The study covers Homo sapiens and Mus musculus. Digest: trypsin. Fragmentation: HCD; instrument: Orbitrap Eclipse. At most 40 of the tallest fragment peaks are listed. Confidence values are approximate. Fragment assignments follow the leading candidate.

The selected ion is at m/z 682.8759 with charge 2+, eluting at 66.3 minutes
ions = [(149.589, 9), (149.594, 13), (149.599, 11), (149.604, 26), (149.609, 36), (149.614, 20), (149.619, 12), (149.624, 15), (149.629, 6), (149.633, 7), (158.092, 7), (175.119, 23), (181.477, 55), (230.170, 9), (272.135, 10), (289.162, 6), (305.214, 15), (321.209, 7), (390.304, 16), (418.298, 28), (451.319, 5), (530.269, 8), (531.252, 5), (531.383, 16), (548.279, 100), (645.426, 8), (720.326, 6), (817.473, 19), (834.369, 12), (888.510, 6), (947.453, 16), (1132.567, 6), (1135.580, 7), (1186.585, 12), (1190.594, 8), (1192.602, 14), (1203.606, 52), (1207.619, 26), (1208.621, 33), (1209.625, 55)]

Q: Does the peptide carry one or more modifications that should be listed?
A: Yes, namely a TMTpro tag on the N-terminus.

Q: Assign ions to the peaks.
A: 158.092: y1-NH3, 175.119: y1, 272.135: y2-NH3, 289.162: y2, 305.214: whole tag, 390.304: a1, 418.298: b1, 530.269: y5-H2O, 531.252: y5-NH3, 531.383: b2, 548.279: y5, 645.426: b3, 720.326: y7, 817.473: b5, 834.369: y8, 888.510: b6, 947.453: y9

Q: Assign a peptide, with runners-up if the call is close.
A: (tmtpro)-LLNGDASTNR
ID confidence: very strong

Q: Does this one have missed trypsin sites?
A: None were missed.